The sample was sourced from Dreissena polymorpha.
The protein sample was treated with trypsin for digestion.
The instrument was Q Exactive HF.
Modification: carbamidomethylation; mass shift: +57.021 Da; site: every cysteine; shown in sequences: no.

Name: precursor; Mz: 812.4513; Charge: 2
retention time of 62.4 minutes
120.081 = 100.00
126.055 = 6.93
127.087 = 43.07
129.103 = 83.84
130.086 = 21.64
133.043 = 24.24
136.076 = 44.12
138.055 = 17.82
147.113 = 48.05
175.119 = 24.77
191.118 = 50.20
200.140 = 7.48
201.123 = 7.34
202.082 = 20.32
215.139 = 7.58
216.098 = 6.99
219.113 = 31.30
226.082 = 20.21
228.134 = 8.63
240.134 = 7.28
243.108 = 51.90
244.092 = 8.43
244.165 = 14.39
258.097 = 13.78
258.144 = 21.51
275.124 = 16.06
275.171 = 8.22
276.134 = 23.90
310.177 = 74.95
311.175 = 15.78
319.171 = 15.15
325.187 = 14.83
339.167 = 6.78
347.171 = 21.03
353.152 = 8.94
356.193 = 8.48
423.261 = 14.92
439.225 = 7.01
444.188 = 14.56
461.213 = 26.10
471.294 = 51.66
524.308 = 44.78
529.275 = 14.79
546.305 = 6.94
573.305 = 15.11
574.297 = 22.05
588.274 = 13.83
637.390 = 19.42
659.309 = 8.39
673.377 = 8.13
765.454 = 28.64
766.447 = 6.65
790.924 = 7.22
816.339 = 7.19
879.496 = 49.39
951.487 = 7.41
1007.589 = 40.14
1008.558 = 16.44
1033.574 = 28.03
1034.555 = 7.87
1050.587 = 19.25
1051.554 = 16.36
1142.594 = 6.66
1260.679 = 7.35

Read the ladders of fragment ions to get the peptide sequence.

The 2+ precursor ion, m/z 812.4513, has neutral mass 1622.888 Da.

With water plus a proton (19.018) as the starting point, the y ladder from the C-terminus reads:
y1 147.113: +128.095 = K
y2 310.177: +163.064 = Y
y3 423.261: +113.084 = L/I
y4 524.308: +101.047 = T
y5 637.390: +113.082 = L/I
y 765.454: +128.064 = a gap that fits Q, or A + G (order open)
y 879.496: +114.042 = N
y 1050.587: +171.091 = K(+43.01)
From: last y ion; to: whole peptide (MH+); difference: 573.31 = a stretch of undetermined residues

In the b series, reading runs from the N-terminus and begins at a proton (1.007):
b2 219.113: +218.106 = a gap that fits A + F (order open)
b3 347.171: +128.058 = Q
b4 461.213: +114.042 = N
b5 574.297: +113.084 = L/I

From these steps alone: [218.106 Da]QNLK(+43.01)N[128.064 Da]LTLYK. Leu and Ile weigh the same, so both are written L.

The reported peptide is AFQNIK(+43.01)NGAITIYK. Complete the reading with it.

AF accounts for the 218.106 gap (calc. 218.106).
GA accounts for the 128.064 gap (calc. 128.059).
Its calculated mass is 1622.878 Da, and the precursor gives 1622.888.

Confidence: 90%
Annotated peaks: F immonium at 120.081, y1-H2O at 129.103, y2 at 310.177, QN internal at 243.108, a2 at 191.118, y8 at 879.496, y1 at 147.113, y4 at 524.308, Y immonium at 136.076, b2 at 219.113, y7 at 765.454, y9-NH3 at 1033.574, b4 at 461.213, FQ internal at 276.134, b5 at 574.297, y1-NH3 at 130.086, b3 at 347.171, y5 at 637.390, y9 at 1050.587, y3 at 423.261, b4-NH3 at 444.188, NI internal at 228.134, QNI internal at 356.193, IT internal at 215.139, NI-CO internal at 200.140, y11-NH3 at 1260.679, a5 at 546.305